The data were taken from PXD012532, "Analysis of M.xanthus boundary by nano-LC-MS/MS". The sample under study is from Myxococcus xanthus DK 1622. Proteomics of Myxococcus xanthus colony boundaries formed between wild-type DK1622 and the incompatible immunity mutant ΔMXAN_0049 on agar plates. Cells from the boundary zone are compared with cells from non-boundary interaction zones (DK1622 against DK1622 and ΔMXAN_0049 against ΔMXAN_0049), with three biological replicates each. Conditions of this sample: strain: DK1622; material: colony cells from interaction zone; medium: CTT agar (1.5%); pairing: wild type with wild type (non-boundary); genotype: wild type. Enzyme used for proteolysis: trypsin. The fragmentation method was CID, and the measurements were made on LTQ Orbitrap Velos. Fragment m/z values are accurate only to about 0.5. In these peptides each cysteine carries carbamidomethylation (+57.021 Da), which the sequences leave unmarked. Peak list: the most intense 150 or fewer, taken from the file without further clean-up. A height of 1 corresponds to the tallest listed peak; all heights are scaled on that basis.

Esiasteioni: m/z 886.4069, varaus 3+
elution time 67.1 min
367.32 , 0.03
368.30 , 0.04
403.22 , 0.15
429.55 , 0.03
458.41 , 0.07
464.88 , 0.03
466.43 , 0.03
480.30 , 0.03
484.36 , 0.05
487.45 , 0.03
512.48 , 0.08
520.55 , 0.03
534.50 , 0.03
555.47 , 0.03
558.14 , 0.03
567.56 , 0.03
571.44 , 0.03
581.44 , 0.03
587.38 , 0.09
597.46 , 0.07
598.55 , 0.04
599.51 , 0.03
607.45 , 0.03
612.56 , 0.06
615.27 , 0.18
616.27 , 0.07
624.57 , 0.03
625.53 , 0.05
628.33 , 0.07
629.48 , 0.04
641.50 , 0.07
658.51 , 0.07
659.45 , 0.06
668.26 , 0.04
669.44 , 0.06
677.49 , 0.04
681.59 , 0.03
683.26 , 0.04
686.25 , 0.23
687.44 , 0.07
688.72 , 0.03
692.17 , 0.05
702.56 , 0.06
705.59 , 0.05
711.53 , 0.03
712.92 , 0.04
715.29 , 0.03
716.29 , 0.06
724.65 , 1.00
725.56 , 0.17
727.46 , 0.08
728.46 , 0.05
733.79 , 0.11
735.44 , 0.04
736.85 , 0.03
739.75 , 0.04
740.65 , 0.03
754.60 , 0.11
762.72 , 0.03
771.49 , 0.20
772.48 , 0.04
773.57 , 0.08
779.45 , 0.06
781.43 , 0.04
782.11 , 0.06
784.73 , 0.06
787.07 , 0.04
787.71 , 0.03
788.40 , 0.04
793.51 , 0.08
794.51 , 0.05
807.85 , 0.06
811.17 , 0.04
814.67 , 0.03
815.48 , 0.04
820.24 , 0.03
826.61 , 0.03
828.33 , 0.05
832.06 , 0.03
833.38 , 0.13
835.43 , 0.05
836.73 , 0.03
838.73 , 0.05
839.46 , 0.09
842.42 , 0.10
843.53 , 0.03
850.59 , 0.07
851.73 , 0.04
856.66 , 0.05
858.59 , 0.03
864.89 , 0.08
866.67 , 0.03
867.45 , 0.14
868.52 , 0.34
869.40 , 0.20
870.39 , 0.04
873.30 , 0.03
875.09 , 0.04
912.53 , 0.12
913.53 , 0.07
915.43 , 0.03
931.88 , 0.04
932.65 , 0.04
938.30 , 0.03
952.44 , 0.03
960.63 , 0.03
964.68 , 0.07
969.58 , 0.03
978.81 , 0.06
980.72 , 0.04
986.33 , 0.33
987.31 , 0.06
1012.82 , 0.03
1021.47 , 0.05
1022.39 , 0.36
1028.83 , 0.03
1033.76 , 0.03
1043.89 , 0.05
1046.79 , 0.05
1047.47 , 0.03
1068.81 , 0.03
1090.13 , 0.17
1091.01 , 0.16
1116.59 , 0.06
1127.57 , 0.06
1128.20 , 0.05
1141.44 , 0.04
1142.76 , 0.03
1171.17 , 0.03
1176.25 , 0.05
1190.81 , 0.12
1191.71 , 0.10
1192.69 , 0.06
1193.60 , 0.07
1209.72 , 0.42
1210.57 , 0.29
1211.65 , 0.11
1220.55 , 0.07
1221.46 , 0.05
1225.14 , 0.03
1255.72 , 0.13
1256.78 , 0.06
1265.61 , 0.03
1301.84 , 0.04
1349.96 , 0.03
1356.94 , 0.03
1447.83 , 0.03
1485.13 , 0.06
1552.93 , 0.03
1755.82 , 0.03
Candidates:
#1 YDAQHAFFNDTRPEVYSPDNAAK via the M+1 peak, 75%
#2 YDAQHAFFN(deam)DTRPEVYSPDNAAK, 10%
Deamidation and a 13C precursor both add about 1 Da.
Measured neutral mass: 2656.199 Da (M+1 peak)
Identified fragments under the best match:
y4 403.22
y6 or b5 615.27
b6 686.25
b6 isotope 687.44
y13^2 724.65
y19^3 727.46
b12^2 733.79
b13-18^2 or y14-17^2 773.57
y21^3 793.51
b7 833.38
y16^2 912.53
y17^2 986.33
y19^2 1090.13
y11 1190.81
y11 isotope 1191.71
b10 1209.72
b10 isotope 1210.57
b22^2 1255.72
y13 1447.83